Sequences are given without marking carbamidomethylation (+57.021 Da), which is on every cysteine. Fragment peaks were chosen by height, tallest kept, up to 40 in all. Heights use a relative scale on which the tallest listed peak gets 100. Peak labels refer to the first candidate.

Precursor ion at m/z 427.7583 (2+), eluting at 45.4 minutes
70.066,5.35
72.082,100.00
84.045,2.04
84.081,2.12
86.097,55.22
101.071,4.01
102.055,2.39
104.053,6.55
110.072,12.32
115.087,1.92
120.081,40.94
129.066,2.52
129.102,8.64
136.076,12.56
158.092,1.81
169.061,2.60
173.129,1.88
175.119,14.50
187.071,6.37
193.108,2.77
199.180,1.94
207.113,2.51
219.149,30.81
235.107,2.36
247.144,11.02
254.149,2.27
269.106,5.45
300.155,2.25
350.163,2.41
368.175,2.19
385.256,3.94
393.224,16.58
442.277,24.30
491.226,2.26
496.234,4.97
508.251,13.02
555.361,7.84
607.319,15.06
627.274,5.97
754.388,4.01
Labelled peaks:
ion	m/z
L/I immonium	86.097
y4	442.277
y1	175.119
y5	555.361
b2	187.071
P immonium	70.066
y3	385.256
b2-18	169.061
a1	102.055
b3	300.155
E-18 immonium	84.045
y1-17	158.092
Best hit: EGLIGPIR
Confidence in the match: near certain
Mods: none; Molecular formula: C38H67N11O11; Calculated mass: 853.5022 Da; Precursor mass error: -0.1 ppm; Intensity explained: 29%; Cleavages seen: 5 of 7; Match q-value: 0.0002; Protein match: Uncharacterized protein (MXAN_1996, Q1DAU2); Organism: Myxococcus xanthus; Observed mass: 853.502 Da

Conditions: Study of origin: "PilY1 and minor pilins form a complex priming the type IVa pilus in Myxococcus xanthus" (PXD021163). Source organism: Myxococcus xanthus DK 1622. Conditions of this sample: strain: DK1622 derivative. Cleavage enzyme: trypsin. Analysis was carried out on Q Exactive.